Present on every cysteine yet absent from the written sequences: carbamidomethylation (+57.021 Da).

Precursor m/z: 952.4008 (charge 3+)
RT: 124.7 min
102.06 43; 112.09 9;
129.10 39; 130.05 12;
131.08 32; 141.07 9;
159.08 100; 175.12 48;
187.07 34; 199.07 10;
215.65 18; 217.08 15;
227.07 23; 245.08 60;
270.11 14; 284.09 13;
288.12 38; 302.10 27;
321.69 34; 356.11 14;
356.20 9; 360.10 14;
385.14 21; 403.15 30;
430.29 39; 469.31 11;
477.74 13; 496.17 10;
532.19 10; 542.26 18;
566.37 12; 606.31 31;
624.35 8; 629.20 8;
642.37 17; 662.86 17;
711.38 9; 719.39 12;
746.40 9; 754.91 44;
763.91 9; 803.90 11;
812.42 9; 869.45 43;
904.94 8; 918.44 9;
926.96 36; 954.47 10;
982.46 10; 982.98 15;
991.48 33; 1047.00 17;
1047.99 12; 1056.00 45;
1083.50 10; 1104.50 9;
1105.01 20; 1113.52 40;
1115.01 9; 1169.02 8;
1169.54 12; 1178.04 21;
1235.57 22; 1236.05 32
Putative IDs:
- TGEDEDEEDNDALLKENES(ph)PDVRR	firm
Formula: C110H176N33O54P; Explained intensity: 77%; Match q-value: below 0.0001; Protein: THO complex subunit 1 (THOC1, Q96FV9); Residues: 542-565; Taxon: Homo sapiens; Precursor neutral mass: 2854.181 Da
Peak identities: 102.06: immonium E, 112.09: immonium R-17, 131.08: a2, 141.07: b2-18, 159.08: b2, 175.12: y1, 187.07: int(GE), 215.65: y3(2+), 217.08: int(ED-28), 227.07: int(ED-18), 245.08: int(ED), 270.11: b3-18, 284.09: int(GED-18), 288.12: b3, 302.10: int(GED), 321.69: y5(2+), 356.20: y6-98(2+), 360.10: int(DED), 385.14: b4-18, 403.15: b4, 430.29: y3, 477.74: y8-98(2+), 532.19: b5, 542.26: y9-98(2+), 606.31: y10-98(2+), 624.35: y5-18, 629.20: b6-18, 642.37: y5, 662.86: y11-98(2+), 711.38: y6-98, 754.91: y13-98(2+), 803.90: y13(2+), 812.42: y14-98(2+), 869.45: y15-98(2+), 918.44: y15(2+), 926.96: y16-98(2+), 954.47: y8-98, 991.48: y17-98(2+), 1056.00: y18-98(2+), 1113.52: y19-98(2+), 1178.04: y20-98(2+)

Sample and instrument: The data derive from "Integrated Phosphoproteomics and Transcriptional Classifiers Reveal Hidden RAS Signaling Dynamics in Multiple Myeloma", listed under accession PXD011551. The origin of the sample is Homo sapiens. Experimental condition: health: multiple myeloma; strain: AMO-1; extract: phosphopeptide enrichment (Fe3+-IMAC). Proteins were proteolysed with trypsin. Mass spectrometer Q Exactive Plus, fragmentation HCD.